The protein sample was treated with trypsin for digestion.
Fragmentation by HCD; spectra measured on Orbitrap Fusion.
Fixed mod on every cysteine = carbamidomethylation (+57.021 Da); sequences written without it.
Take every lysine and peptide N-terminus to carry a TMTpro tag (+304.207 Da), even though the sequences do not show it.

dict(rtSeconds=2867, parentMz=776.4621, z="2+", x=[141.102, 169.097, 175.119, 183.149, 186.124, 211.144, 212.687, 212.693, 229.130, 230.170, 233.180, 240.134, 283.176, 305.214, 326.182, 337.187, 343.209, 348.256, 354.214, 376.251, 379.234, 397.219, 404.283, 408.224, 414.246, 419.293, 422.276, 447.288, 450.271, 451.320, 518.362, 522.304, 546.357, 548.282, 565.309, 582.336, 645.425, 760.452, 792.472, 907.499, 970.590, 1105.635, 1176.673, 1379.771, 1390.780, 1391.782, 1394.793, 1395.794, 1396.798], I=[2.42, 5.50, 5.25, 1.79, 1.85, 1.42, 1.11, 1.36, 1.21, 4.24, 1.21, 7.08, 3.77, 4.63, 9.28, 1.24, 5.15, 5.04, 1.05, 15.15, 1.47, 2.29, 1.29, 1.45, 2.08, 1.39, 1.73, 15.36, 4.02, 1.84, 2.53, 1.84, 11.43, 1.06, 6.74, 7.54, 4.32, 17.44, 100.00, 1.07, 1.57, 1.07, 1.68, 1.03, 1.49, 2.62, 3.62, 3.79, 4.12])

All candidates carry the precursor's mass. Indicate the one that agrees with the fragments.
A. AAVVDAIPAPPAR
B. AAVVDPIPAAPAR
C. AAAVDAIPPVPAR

B; AAVVDPIPAAPAR.

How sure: very strong, 99%
Ions assigned:
int PA-CO	141.10
int PA	169.10
y(1)	175.12
int PI-CO	183.15
int PI	211.14
y(2)-NH3	229.13
int PAA	240.13
cleaved tag	305.21
y(3)-NH3	326.18
int PAAP	337.19
y(3)	343.21
a(1)	348.26
b(1)	376.25
int PIPA	379.23
y(4)-NH3	397.22
int PAAPA	408.22
y(4)	414.25
a(2)	419.29
b(2)	447.29
int PIPAA	450.27
a(3)	518.36
b(3)	546.36
y(6)-NH3	565.31
y(6)	582.34
b(4)	645.43
b(5)	760.45
y(8)	792.47
y(9)	907.50
b(7)	970.59
y(11)	1105.64
y(12)	1176.67